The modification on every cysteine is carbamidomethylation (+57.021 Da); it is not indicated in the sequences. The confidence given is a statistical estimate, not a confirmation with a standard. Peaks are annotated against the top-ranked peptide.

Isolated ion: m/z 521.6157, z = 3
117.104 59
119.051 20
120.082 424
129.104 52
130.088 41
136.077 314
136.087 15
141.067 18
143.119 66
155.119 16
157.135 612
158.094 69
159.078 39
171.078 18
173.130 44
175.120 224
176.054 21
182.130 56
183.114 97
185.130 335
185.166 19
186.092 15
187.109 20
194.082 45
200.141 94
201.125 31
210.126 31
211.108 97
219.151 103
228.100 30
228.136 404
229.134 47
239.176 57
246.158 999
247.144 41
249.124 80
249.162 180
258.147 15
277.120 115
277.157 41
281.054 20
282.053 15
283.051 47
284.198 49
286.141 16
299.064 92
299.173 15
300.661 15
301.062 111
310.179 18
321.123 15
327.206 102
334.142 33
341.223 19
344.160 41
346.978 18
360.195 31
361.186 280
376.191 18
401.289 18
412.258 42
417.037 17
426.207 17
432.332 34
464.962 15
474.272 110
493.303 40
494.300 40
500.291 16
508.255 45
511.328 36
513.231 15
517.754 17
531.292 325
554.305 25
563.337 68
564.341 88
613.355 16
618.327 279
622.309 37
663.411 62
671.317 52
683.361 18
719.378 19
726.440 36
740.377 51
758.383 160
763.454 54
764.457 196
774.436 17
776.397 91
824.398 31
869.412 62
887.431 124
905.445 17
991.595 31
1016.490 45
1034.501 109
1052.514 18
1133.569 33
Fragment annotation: 120.082: imm(F) | 141.067: internal GT-H2O | 157.135: a2 | 158.094: y1-NH3 | 159.078: internal GT | 175.120: y1 | 185.130: b2 | 200.141: internal VQ-CO | 228.136: internal VQ | 229.134: y2-NH3 | 246.158: y2 | 249.124: internal FE-CO | 258.147: internal SGI | 277.120: internal FE | 284.198: b3 | 286.141: internal GID | 300.661: y6-H2O 2+ | 327.206: internal VQV | 334.142: internal FEG | 341.223: internal IVQ | 344.160: y3-NH3 | 360.195: y7 2+ | 361.186: y3 | 376.191: internal VFE | 412.258: b4 | 474.272: y4 | 494.300: b5-NH3 | 511.328: b5 | 517.754: y10-H2O 2+ | 531.292: y5 | 618.327: y6 | 719.378: y7 | 758.383: y8-H2O | 776.397: y8 | 887.431: y9-H2O | 905.445: y9 | 1034.501: y10-H2O | 1052.514: y10 | 1133.569: y11-H2O
Shortlist:
  AIVQVFEGTSGIDAR [near certain, 99%]
Modified residues: none | Molecular formula: C68H111N19O23 | Neutral mass: 1561.825 Da

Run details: Origin (species): Homo sapiens. Digestion protease: trypsin. For these spectra the fragmentation method was HCD.